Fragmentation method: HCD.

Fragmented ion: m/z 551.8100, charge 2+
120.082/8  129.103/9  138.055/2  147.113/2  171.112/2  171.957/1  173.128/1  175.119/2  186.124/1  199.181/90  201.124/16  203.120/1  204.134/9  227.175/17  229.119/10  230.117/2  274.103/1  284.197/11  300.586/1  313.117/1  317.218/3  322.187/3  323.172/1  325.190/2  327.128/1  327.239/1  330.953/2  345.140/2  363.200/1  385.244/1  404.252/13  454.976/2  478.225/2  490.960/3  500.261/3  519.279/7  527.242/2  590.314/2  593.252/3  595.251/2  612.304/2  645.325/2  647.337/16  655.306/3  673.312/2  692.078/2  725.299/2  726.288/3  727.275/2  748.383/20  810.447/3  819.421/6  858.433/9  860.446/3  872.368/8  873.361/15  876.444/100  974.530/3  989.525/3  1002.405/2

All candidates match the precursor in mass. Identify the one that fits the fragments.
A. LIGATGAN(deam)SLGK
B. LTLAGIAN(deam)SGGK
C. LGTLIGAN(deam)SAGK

Result: A, LIGATGAN(deam)SLGK. Matches (b and y ions) = 13 for A, 4 for B and 5 for C.

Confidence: very strong, 99%
Assignments: y1 +K 147.113 | y2 +G 204.134 | y3 +L 317.218 | y4 +S 404.252 | y5 +N(deam) 519.279 | y6 +A 590.314 | y7 +G 647.337 | y8 +T 748.383 | y9 +A 819.421 | y10 +G 876.444 | y11 +I 989.525 | b2 +LI 227.175 | b3 +G 284.197 | y1-H2O 129.103 | y2-H2O 186.124 | y10-H2O 858.433 | a2 199.181 | int. IG 171.112 | int. SL-CO 173.128 | int. SL 201.124 | int. AN(deam)S 274.103 | int. TGAN(deam) 345.140